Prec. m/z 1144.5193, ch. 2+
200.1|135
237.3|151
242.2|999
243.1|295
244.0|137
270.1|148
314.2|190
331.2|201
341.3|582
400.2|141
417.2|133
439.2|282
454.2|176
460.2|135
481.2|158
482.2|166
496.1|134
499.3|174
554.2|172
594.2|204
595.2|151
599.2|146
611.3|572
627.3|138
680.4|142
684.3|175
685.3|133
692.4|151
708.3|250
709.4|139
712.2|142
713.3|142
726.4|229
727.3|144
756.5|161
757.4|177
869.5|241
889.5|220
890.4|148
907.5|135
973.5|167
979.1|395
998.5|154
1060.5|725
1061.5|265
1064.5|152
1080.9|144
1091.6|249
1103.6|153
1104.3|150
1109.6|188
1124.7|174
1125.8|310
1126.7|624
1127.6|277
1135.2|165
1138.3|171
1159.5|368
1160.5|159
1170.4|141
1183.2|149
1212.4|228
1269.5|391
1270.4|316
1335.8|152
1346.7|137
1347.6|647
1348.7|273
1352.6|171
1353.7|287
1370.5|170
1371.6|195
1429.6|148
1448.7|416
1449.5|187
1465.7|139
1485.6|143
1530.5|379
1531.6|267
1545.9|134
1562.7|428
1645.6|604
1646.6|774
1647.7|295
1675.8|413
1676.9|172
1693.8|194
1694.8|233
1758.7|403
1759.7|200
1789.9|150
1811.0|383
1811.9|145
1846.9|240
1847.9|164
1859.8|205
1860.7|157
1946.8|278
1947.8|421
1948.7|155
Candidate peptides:
1. ELAQGNLNTGMVGNYN(deam)GDYTR | probable, 90%
Modifications: deamidation on N16; Chemical formula: C95H146N28O36S; Calculated mass: 2287.0175 Da; Error: +2.8 ppm; Neutral mass: 2287.024 Da
Fragment assignments:
1060.5 → y9
1347.6 → y12
611.3 → y5
1562.7 → y14
1448.7 → y13
1675.8 → y15
979.1 → y18-H2O²⁺
1159.5 → y10
439.2 → y3
1348.7 → y12 M+1
1061.5 → y9 M+1
708.3 → y6-H2O or b7-H2O
1846.9 → y17
726.4 → y6 or b7
889.5 → y7
314.2 → b3
1449.5 → y13 M+1
499.3 → b5
1676.9 → y15 M+1
554.2 → y4
482.2 → b5-NH3
1847.9 → y17 M+1
1160.5 → y10 M+1
481.2 → b5-H2O
998.5 → b10
1789.9 → y16
890.4 → y7 M+1

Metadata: Conditions of this sample: organism: enrichment culture (Acetobacterium wieringae and Comamonas sp.); material: cells; medium: H2/bicarbonate minimal medium; treatment: no isoprene; time: 10 days. The proteins underwent trypsin digestion. Acquired on Orbitrap Fusion Lumos with HCD. Fragments were measured at unit resolution, so match them within 0.5 m/z.